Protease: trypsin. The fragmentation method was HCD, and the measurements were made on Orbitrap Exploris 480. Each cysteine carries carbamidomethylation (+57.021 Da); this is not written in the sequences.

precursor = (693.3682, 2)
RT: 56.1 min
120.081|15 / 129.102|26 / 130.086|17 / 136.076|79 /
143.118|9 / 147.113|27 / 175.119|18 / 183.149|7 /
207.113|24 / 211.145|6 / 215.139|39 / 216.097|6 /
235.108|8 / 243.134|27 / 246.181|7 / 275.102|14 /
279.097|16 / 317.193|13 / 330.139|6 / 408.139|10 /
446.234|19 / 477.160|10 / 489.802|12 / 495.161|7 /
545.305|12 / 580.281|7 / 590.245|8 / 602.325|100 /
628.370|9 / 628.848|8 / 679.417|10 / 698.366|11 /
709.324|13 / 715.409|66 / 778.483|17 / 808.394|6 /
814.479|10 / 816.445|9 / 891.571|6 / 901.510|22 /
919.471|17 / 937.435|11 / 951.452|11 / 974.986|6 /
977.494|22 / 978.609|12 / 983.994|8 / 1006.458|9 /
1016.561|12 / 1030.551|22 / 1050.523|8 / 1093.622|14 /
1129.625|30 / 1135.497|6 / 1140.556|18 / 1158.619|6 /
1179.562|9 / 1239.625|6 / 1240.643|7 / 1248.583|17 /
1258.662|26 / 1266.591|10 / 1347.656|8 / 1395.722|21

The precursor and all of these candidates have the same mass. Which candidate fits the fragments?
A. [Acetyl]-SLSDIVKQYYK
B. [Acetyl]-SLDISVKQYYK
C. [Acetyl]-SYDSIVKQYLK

Pick C, [Acetyl]-SYDSIVKQYLK.

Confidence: near certain
Marked peaks: 129.10 (y1-H2O) | 130.09 (y1-NH3) | 136.08 (Y immonium) | 147.11 (y1) | 275.10 (b2-H2O) | 408.14 (b3) | 477.16 (b4-H2O) | 489.80 (y8(2+)) | 590.25 (b5-H2O) | 628.85 (y10(2+)) | 679.42 (y5) | 778.48 (y6) | 891.57 (y7) | 978.61 (y8) | 1093.62 (y9) | 1239.63 (b10)
Another precursor seems to contribute: IETNNLHEVESVLGVEAAR, 3+, precursor 694.03. Ions: 175.12 (y1) | 243.13 (b2) | 317.19 (y3) | 446.23 (y4) | 545.31 (y5) | 602.33 (y6) | 715.41 (y7) | 814.48 (y8) | 901.51 (y9) | 951.45 (b8) | 1030.55 (y10) | 1050.52 (b9) | 1129.63 (y11) | 1179.56 (b10) | 1258.66 (y12) | 1266.59 (b11) | 1395.72 (y13)